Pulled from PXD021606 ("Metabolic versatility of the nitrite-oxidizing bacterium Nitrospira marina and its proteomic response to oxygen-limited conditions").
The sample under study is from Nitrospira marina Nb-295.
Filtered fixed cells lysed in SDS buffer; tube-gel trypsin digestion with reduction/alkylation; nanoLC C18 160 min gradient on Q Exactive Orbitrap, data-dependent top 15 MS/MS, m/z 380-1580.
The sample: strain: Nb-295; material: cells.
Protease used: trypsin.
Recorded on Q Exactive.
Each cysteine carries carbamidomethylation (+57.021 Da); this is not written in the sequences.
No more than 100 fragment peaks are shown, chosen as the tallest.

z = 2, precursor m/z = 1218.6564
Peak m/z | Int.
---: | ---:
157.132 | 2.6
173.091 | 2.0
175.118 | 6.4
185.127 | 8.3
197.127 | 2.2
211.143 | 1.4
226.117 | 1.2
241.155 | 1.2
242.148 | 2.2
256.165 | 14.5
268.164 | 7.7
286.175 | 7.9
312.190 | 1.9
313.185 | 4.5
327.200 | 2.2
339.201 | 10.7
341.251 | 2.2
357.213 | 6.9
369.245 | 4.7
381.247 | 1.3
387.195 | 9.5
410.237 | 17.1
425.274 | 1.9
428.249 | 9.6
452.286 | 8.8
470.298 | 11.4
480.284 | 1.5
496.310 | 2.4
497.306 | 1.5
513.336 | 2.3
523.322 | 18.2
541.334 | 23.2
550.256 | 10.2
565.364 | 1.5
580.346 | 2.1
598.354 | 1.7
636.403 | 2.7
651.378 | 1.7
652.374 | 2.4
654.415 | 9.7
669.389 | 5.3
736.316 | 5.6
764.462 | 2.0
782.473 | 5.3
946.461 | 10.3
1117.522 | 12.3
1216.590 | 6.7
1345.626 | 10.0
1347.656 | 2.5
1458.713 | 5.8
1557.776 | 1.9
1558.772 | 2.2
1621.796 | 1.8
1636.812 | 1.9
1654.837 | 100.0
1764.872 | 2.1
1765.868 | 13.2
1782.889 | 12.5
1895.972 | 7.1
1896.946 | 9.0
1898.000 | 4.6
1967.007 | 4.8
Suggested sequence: ALALTALQPVVE[+14.0157]VGNPLGEYPDR 0.45
Explained peaks:
m/z 175.118: y1
m/z 387.195: y3
m/z 550.256: y4
m/z 736.316: y6
m/z 946.461: y8
m/z 1117.522: y10
m/z 1216.590: y11
m/z 1458.713: y13
m/z 1557.776: y14
m/z 1654.837: y15
m/z 1782.889: y16
m/z 1895.972: y17
m/z 1967.007: y18
m/z 185.127: b2
m/z 256.165: b3
m/z 369.245: b4
m/z 470.298: b5
m/z 541.334: b6
m/z 654.415: b7
m/z 782.473: b8
m/z 1636.812: y15-H2O
m/z 1764.872: y16-H2O
m/z 1765.868: y16-NH3
m/z 452.286: b5-H2O
m/z 523.322: b6-H2O
m/z 636.403: b7-H2O
m/z 764.462: b8-H2O
m/z 157.132: a2
m/z 341.251: a4
m/z 513.336: a6
m/z 173.091: int. TA
m/z 197.127: int. PV
m/z 211.143: int. PL
m/z 226.117: int. QP
m/z 242.148: int. LQ
m/z 268.164: int. PLG
m/z 286.175: int. ALT
m/z 313.185: int. ALQ
m/z 339.201: int. LQP
m/z 357.213: int. ALTA
m/z 410.237: int. ALQP
m/z 1558.772: y14 M+1